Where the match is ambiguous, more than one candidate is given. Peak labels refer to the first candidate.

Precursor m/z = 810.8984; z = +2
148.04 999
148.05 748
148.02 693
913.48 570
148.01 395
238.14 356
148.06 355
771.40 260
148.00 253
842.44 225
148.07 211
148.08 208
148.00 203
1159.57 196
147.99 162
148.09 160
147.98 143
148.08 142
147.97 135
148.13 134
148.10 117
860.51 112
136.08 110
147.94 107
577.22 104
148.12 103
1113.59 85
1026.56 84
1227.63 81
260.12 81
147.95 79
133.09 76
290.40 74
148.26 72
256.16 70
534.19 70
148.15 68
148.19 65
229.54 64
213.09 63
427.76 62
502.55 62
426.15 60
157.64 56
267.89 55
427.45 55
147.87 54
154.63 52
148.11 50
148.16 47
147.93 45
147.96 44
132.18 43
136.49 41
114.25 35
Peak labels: 256.16 (y2 +AR[+10.0083]) | 771.40 (y6) | 842.44 (y7 +A) | 913.48 (y8 +A) | 1026.56 (y9 +L) | 1113.59 (y10 +S) | 1227.63 (y11 +N) | 213.09 (b2-H2O) | 577.22 (b5-H2O) | 136.08 (immonium Y)
Candidates: {"ETYNSLAAWLTDAR[+10.0083]": 0.99}
Mass error: +0.2 ppm
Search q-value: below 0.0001
Protein: Ras-related protein Rab-4B (RAB4B, P61018)
Organism: Homo sapiens

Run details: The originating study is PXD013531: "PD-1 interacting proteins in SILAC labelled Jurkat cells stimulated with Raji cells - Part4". The sample was taken from Homo sapiens. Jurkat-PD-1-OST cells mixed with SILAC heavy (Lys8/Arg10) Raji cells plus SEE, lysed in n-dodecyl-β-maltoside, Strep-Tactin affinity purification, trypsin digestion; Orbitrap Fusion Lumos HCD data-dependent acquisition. Experimental condition: strain: Jurkat T cells with heavy-labelled Raji B cells; material: PD-1-OST affinity-purified complexes from cell lysate; extract: Strep-Tactin affinity purification. The proteins underwent trypsin digestion. Instrument | Orbitrap Fusion Lumos. The software merged each recognised isotope cluster into one peak at charge 1.